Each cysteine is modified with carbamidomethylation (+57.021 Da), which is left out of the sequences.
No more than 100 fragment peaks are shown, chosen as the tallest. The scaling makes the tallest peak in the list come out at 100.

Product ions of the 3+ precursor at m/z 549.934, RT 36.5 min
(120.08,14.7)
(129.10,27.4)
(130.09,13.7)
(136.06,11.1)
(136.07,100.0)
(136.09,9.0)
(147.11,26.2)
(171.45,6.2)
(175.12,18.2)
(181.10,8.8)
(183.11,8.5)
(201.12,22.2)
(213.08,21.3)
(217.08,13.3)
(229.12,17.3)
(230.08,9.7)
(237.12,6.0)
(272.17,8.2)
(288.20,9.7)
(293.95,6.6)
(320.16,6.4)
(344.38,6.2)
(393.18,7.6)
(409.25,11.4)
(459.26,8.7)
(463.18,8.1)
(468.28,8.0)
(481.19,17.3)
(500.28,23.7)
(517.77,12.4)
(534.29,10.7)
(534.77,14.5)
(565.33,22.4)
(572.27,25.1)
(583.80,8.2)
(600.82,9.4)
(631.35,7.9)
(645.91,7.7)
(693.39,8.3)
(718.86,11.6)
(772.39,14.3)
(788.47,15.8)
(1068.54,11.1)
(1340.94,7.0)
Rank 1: YTSEVPDYQGVYVK
Confidence: high
Lower-ranked matches: none
Mods: none; Elemental formula: C76H110N16O25; Theoretical neutral mass: 1646.7828 Da; Explained intensity: 42%; Bonds covered: 6 of 13; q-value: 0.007; Protein: Isoleucine--tRNA ligase, cytoplasmic (iars-1, Q21926); Residues: 359-372; Organism: Caenorhabditis elegans
Peak assignments: y1-H2O = 129.10; y1-NH3 = 130.09; Imm-Y = 136.07; y1 = 147.11; a2 = 237.12; GVY internal = 320.16; y3 = 409.25; b4-H2O = 463.18; b4 = 481.19; y9^2 = 534.77; y5 = 565.33; y6 = 693.39; y9 = 1068.54

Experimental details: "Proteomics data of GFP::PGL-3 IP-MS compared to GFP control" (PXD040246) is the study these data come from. This sample is of Caenorhabditis elegans origin. The sample: material: embryos; treatment: heat stress (26 °C); extract: GFP-Trap immunoprecipitation. The digestion used trypsin. The instrument in this experiment was Orbitrap Exploris 480; ions were fragmented by HCD.